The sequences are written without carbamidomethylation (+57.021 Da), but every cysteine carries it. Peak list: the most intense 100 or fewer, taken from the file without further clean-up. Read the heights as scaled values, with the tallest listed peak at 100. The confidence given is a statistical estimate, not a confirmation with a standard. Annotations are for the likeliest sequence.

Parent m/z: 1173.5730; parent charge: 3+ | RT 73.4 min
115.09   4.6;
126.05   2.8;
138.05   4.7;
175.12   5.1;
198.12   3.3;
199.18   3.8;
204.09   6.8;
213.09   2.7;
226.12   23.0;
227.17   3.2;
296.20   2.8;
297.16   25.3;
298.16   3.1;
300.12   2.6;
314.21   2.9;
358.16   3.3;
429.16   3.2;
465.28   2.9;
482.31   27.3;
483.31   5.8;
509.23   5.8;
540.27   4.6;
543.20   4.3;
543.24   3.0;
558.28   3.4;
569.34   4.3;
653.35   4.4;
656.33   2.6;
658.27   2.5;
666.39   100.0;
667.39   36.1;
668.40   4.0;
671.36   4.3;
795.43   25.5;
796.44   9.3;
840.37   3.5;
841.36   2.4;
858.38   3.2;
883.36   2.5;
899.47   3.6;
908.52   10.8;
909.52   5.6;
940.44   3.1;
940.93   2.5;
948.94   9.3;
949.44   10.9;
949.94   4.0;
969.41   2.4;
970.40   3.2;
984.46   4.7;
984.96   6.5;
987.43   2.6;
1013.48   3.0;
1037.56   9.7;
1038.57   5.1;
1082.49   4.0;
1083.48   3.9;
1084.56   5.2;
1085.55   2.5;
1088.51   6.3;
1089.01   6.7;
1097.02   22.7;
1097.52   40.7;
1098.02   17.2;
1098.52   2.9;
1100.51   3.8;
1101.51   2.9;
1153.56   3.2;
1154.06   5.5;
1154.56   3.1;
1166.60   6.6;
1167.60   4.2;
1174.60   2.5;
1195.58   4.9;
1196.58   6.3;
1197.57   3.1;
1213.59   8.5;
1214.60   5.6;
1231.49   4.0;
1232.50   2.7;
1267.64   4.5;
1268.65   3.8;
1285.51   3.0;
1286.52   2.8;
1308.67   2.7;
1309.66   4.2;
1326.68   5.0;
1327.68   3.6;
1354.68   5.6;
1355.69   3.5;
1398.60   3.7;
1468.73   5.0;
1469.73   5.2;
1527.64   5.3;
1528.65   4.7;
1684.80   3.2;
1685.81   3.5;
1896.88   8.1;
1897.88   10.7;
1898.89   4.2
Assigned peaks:
| m/z | ion |
|---|---|
| 175.12 | y(1)+ |
| 482.31 | y(4)+ |
| 569.34 | y(5)+ |
| 666.39 | y(6)+ |
| 795.43 | y(7)+ |
| 908.52 | y(8)+ |
| 1037.56 | y(9)+ |
| 1166.60 | y(10)+ |
| 1267.64 | y(11)+ |
| 1354.68 | y(12)+ |
| 1468.73 | y(13)+ |
| 1684.80 | y(15)+ |
| 1896.88 | y(17)+ |
| 948.94 | y(17)++ |
| 984.46 | y(18)++ |
| 1097.02 | y(20)++ |
| 1153.56 | y(21)++ |
| 227.17 | b(2)+ |
| 314.21 | b(3)+ |
| 671.36 | b(6)+ |
| 899.47 | b(8)+ |
| 1213.59 | b(11)+ |
| 1326.68 | b(12)+ |
| 465.28 | y(4)-NH3+ |
| 940.44 | y(17)-NH3++ |
| 1088.51 | y(20)-NH3++ |
| 296.20 | b(3)-H2O+ |
| 653.35 | b(6)-H2O+ |
| 1195.58 | b(11)-H2O+ |
| 1196.58 | b(11)-NH3+ |
| 1308.67 | b(12)-H2O+ |
| 1309.66 | b(12)-NH3+ |
| 199.18 | a(2)+ |
| 198.12 | internal-PQ-CO |
| 213.09 | internal-PD |
| 226.12 | internal-PQ |
| 297.16 | internal-PQA |
| 300.12 | internal-PDS |
| 358.16 | internal-IDE |
| 429.16 | internal-PDSE |
| 509.23 | internal-PQAPD |
| 543.20 | internal-PDSEN |
| 298.16 | internal-PQA M+1 |
| 483.31 | y(4)+ M+1 |
| 667.39 | y(6)+ M+1 |
| 668.40 | y(6)+ M+2 |
| 796.44 | y(7)+ M+1 |
| 909.52 | y(8)+ M+1 |
| 940.93 | y(17)-NH3++ M+1 |
| 949.44 | y(17)++ M+1 |
| 949.94 | y(17)++ M+2 |
| 984.96 | y(18)++ M+1 |
| 1038.57 | y(9)+ M+1 |
| 1089.01 | y(20)-NH3++ M+1 |
| 1097.52 | y(20)++ M+1 |
| 1098.02 | y(20)++ M+2 |
| 1098.52 | y(20)++ M+3 |
| 1154.06 | y(21)++ M+1 |
| 1154.56 | y(21)++ M+2 |
| 1167.60 | y(10)+ M+1 |
| 1214.60 | b(11)+ M+1 |
| 1268.65 | y(11)+ M+1 |
| 1327.68 | b(12)+ M+1 |
| 1355.69 | y(12)+ M+1 |
| 1469.73 | y(13)+ M+1 |
| 1685.81 | y(15)+ M+1 |
| 1897.88 | y(17)+ M+1 |
| 1898.89 | y(17)+ M+2 |
Peptide matches:
#1 LISIDELDNAELPQAPDSENSTEELEPSPPLR [0.99]
Theoretical neutral mass: 3517.6948 Da
Error: +0.7 ppm
Share of listed intensity explained: 85%
Bonds covered: 20 of 31
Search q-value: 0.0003
Protein: Inositol 1,4,5-trisphosphate receptor (ITPR1, A0A8D0Q4R5)
Protein positions: 1699-1730
Species: Sus scrofa
Stretches of unproven order: I4-E6, L7-D8, N9-E11, P13-Q14, P16-D17, S18-E19, P29-L31

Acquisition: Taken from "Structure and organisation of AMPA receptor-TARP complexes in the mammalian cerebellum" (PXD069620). The sample originates from Sus scrofa domesticus. Conditions of this sample: material: cerebellar synaptosome AMPA receptor complexes; treatment: GluA4 nanobody (Nb74) pull-down. The peptides come from proteins digested with trypsin. Acquired on Q Exactive Plus with HCD.